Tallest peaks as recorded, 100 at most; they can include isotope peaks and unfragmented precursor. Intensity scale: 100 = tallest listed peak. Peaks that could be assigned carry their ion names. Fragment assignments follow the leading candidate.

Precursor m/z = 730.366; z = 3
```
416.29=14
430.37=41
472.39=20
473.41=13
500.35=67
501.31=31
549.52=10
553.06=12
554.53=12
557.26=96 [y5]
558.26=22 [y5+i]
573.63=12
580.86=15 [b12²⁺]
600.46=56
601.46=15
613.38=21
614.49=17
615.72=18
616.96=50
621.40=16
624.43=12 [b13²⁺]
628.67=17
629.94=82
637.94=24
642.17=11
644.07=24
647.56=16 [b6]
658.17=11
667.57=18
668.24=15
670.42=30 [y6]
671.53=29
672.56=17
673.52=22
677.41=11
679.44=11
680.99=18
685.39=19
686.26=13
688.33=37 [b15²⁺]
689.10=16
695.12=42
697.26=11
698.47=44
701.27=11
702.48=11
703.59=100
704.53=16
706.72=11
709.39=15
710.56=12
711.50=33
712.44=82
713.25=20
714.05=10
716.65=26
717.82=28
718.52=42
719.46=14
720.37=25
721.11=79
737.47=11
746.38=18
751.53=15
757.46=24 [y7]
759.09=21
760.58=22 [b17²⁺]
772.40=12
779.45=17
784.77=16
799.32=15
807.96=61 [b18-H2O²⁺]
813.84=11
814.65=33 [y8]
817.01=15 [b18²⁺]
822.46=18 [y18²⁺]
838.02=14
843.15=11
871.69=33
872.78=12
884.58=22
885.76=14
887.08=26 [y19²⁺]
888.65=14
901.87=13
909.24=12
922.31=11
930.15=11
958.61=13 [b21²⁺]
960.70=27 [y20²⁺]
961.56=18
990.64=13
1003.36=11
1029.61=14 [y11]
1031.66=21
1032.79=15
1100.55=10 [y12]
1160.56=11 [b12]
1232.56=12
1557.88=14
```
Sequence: AVVFETGE(cam)AGAASGAGSLPGEVR
How sure: less likely, 30%
Not ruled out: something unlisted (more likely than not, 70%)
Measured neutral mass: 2188.076 Da

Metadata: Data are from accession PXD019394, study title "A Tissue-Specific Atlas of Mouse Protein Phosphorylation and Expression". The biological material was derived from Mus musculus. Experimental condition: run type: fraction series; material: brain; extract: whole proteome, in-gel tryptic digest; fraction: 1. Enzymatic digestion was performed using trypsin. Run on LTQ Orbitrap, fragmented with CID. Fragment masses are of low resolution, good to about 0.5 m/z.